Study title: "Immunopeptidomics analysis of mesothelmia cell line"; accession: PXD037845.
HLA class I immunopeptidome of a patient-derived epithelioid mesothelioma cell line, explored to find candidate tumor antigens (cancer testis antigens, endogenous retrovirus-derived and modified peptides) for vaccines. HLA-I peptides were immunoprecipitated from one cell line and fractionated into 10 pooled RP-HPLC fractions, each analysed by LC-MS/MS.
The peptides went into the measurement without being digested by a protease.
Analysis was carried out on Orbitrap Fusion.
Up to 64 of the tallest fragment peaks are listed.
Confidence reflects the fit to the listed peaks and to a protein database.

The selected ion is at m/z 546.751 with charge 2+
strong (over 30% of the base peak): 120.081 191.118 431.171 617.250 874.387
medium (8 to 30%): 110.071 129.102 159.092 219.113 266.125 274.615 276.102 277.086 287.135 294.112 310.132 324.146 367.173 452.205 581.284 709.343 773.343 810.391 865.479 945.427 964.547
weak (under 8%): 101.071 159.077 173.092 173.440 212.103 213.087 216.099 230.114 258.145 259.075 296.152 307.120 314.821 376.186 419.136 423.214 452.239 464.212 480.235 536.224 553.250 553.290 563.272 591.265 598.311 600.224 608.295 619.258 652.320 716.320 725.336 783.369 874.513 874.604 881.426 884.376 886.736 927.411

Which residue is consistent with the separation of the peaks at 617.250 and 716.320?
The gap equals 99.070 and corresponds to valine (V), which has a residue mass of 99.068.

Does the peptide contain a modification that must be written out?
Yes. What should be reported: oxidation on M9.

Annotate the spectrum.
101.071 = Imm-Q, 110.071 = Imm-H, 120.081 = Imm-F, 159.077 = int. TG, 159.092 = Imm-W, 173.092 = int. AT, 191.118 = a2, 219.113 = b2, 230.114 = y2-CH4SO, 258.145 = int. TGV, 266.125 = int. HQ, 276.102 = y2-H2O, 277.086 = y2-NH3, 294.112 = y2, 296.152 = int. WH-CO, 324.146 = int. WH, 367.173 = y3-CH4SO, 423.214 = int. VWH, 431.171 = y3, 452.205 = int. WHQ, 464.212 = y8-H2O^2+, 480.235 = int. GVWH, 553.250 = y4-CH4SO, 600.224 = y4-NH3, 617.250 = y4, 652.320 = y5-CH4SO, 709.343 = y6-CH4SO, 716.320 = y5, 773.343 = y6, 810.391 = y7-CH4SO, 874.387 = y7, 881.426 = y8-CH4SO, 927.411 = y8-H2O, 945.427 = y8

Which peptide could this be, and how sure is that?
FATGVWHQM[Oxidation] - 99%

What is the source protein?
Kelch domain-containing protein 10 (KLHDC10, Q6PID8), residues 136 to 144.

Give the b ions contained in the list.
b2.

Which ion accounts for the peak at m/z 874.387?
The ion at m/z 874.387 is y7, corresponding to the last 7 residues (TGVWHQM), charge 1+.